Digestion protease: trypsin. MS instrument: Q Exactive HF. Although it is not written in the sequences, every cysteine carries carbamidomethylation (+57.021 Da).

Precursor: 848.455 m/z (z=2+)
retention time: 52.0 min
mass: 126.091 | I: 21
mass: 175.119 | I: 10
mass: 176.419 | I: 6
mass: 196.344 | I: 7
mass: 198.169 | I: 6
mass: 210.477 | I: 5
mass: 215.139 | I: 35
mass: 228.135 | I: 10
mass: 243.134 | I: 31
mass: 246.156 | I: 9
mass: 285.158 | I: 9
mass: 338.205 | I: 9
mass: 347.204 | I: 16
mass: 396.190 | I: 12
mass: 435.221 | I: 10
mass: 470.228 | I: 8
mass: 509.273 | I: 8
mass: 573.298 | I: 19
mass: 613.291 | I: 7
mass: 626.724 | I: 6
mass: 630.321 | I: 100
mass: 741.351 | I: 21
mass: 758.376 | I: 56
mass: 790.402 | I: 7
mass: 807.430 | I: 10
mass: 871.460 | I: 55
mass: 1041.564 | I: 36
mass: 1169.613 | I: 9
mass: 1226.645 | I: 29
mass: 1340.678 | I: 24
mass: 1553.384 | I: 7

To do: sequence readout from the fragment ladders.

Taking the precursor at m/z 848.455 with its charge of 2+, we get a neutral mass of 1694.895 Da.

y ladder, starting at 19.018 for water plus a proton, read from the C-terminus:
y1 175.119: +156.101 = R
y2 246.156: +71.037 = A
y3 347.204: +101.048 = T
y5 573.298: +226.094 = a gap (could be E + P, in either order)
y6 630.321: +57.023 = G
y7 758.376: +128.055 = Q
y8 871.460: +113.084 = L/I
y(n) 1041.564: +170.104 = a gap (could be A + V, or G + L/I, in either order)
y(n) 1169.613: +128.049 = Q
y(n) 1226.645: +57.032 = G
y(n) 1340.678: +114.033 = N
MH+ - last y ion: 355.22 = an open gap

Result: {355.22}NGQ{170.104}LQG{226.094}TAR, incomplete where a mass is shown. L is written for L/I.

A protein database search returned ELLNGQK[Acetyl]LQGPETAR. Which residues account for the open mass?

355.22: ELL, 355.211 by calculation
170.104: K[Acetyl], 170.106 by calculation
226.094: PE, 226.095 by calculation
Its calculated mass is 1694.895 Da, and the precursor gives 1694.895.

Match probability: 0.99
What each peak is:
- Imm-K(ac)-NH3, 126.09
- y1, 175.12
- a2, 215.14
- int LN, 228.14
- b2, 243.13
- y2, 246.16
- int LNG, 285.16
- b3-H2O, 338.21
- y3, 347.20
- b5-H2O, 509.27
- y5, 573.30
- y6-NH3, 613.29
- y6, 630.32
- y7-NH3, 741.35
- y7, 758.38
- b7-H2O, 807.43
- y8, 871.46
- y9, 1041.56
- y10, 1169.61
- y11, 1226.65
- y12, 1340.68